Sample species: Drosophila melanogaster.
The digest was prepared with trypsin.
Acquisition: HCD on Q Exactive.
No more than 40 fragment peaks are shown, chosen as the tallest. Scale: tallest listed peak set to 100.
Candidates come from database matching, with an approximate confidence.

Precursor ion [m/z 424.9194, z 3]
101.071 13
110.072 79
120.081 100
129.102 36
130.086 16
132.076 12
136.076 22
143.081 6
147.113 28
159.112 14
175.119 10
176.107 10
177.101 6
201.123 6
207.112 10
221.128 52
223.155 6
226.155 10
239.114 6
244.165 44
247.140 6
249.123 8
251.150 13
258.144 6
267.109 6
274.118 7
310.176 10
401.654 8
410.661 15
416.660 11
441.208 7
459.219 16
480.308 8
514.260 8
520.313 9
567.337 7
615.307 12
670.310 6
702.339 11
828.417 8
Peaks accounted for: 147.113 -> y1+, 244.165 -> y2+, 480.308 -> y9++, 129.102 -> y1-H2O+, 130.086 -> y1-NH3+, 226.155 -> y2-H2O+, 101.071 -> imm(Q), 110.072 -> imm(H)
Possible sequences:
  NQAGPHIVIVPK (90%)
Calculated monoisotopic mass: 1271.7350 Da | Error: +1.1 ppm | Backbone bonds with an ion: 3 of 11 | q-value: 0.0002 | Order taken from the database: N1-A3, G4-V10